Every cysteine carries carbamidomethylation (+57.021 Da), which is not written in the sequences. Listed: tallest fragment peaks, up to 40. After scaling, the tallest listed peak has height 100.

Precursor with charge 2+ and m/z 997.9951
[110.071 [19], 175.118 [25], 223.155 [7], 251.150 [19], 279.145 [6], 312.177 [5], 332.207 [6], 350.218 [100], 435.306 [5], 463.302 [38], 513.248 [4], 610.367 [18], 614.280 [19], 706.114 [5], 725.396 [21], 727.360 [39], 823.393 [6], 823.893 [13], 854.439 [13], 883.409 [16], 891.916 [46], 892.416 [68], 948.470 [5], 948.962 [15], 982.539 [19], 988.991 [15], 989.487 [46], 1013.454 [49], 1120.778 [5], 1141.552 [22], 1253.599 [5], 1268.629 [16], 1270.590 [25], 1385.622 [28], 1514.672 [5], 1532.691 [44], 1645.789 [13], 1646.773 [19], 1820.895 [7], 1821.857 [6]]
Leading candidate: VIHLFDEKGNDLGNMHR (0.99)
Chemical formula: C86H135N27O26S
Protein: Translation initiation factor IF-3, mitochondrial (MTIF3, Q9H2K0)
Species: Homo sapiens
Measured neutral mass: 1993.976 Da
Ions assigned:
- 175.118: y1 +R
- 312.177: y2 +H
- 614.280: y5 +GNM
- 727.360: y6 +L
- 1013.454: y9 +GND
- 1141.552: y10 +K
- 1270.590: y11 +E
- 1385.622: y12 +D
- 1532.691: y13 +F
- 1645.789: y14 +L
- 823.393: y14^2
- 891.916: y15^2 +H
- 948.470: y16^2 +I
- 350.218: b3 +VIH
- 463.302: b4 +L
- 610.367: b5 +F
- 725.396: b6 +D
- 854.439: b7 +E
- 982.539: b8 +K
- 1268.629: b11 +GND
- 1820.895: b16
- 1514.672: y13-H2O
- 883.409: y15-NH3^2
- 332.207: b3-H2O
- 435.306: a4
- 988.991: precursor-H2O^2
- 989.487: precursor-NH3^2
- 223.155: int IH-CO
- 251.150: int IH
- 513.248: int HLFD
- 110.071: imm(H)
- 892.416: y15^2 13C

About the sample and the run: In terms of species, the sample is from Homo sapiens. enzyme=trypsin. Fragmentation: HCD.